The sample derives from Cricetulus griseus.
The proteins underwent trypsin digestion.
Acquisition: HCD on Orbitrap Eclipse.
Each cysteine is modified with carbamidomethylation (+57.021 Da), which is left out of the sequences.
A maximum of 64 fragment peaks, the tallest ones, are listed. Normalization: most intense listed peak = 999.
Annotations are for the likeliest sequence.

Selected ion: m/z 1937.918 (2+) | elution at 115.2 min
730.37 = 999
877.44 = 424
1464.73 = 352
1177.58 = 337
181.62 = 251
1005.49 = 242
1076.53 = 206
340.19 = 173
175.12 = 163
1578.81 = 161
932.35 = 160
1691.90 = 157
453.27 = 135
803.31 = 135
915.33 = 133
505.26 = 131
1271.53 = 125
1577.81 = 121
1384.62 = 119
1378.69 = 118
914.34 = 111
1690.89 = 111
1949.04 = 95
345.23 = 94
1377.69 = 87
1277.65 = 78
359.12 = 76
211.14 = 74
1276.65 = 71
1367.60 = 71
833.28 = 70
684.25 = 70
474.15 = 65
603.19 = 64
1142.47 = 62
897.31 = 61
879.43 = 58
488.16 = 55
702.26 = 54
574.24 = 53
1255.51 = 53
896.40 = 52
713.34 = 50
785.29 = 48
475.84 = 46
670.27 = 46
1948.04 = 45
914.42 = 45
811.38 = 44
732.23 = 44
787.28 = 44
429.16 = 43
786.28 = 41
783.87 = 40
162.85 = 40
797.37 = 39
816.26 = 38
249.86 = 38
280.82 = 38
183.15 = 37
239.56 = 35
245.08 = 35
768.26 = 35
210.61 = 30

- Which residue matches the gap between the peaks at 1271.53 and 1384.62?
  For a gap of 113.09, the match is leucine or isoleucine (L/I), with residue mass 113.08.

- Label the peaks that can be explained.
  {"175.12": "y1", "345.23": "y3", "505.26": "y4", "730.37": "y7", "877.44": "y8", "1005.49": "y9", "1076.53": "y10", "1177.58": "y11", "1276.65": "y12", "1377.69": "y13", "1464.73": "y14", "1577.81": "y15", "1690.89": "y16", "1948.04": "y19", "574.24": "b5", "803.31": "b7", "932.35": "b8", "1271.53": "b11", "1384.62": "b12", "713.34": "y7-NH3", "670.27": "b6-H2O", "785.29": "b7-H2O", "786.28": "b7-NH3", "914.34": "b8-H2O", "915.33": "b8-NH3", "183.15": "int. PI-CO", "211.14": "int. PI", "245.08": "int. ED", "340.19": "int. EPI", "359.12": "int. DEN", "429.16": "int. PSED", "453.27": "int. PIEI", "474.15": "int. DEND", "488.16": "int. EDEN", "1277.65": "y12 M+1", "1378.69": "y13 M+1", "1578.81": "y15 M+1", "1691.90": "y16 M+1", "1949.04": "y19 M+1"}

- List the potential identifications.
  1. VTEDENDEPIEIPSEDDGTVLLSTVTAQFPGACGLR | near certain, 99%

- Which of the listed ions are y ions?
  y1, y3, y4, y7, y8, y9, y10, y11, y12, y13, y14, y15, y16 and y19.

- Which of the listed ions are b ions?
  b5, b7, b8, b11 and b12.

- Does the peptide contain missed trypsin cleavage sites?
  No, none.

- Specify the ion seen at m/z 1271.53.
  The peak at m/z 1271.53 belongs to b11, i.e. the first 11 residues (VTEDENDEPIE), charge 1+.